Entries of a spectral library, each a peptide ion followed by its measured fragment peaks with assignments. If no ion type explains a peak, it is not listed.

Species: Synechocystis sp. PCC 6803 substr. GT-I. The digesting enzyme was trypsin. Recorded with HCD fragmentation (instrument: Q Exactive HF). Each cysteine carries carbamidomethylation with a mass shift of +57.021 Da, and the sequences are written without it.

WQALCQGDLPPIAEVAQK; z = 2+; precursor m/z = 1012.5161
147.1127   4 y(1)
159.0918   22 imm W
200.1030   3 internal-QA
258.1454   4 y(2)-NH3
275.1712   4 y(2)
289.0965   5 internal-CQ
298.1191   13 b(2)-NH3
308.1967   4 internal-LPP
313.1865   4 internal-QAL
315.1453   29 b(2)
345.1599   5 internal-ALC
346.2085   13 y(3)
369.1557   4 b(3)-NH3
379.2328   4 internal-PPIA
386.1823   39 b(3)
445.2770   10 y(4)
461.1445   5 internal-CQGD
471.2715   4 a(4)
473.2195   3 internal-QALC
499.2661   7 b(4)
508.2758   8 internal-PPIAE
574.3193   10 y(5)
607.3457   9 internal-PPIAEV
645.3573   14 y(6)
787.3558   4 b(6)
855.4941   11 y(8)
934.5391   3 y(9)-H2O
935.5254   5 y(9)-NH3
942.3781   4 b(8)-NH3
952.5464   100 y(9)
959.4064   7 b(8)
1055.4625   4 b(9)-NH3
1065.6324   17 y(10)
1072.4886   9 b(9)
1180.6621   7 y(11)
1237.6793   24 y(12)
1348.7122   10 y(13)-NH3
1365.7373   8 y(13)
1508.7506   3 y(14)-NH3
1509.7458   3 y(14)-NH3 13C
1525.7710   18 y(14)
1638.8573   8 y(15)
1709.8917   11 y(16)
Match probability: 99%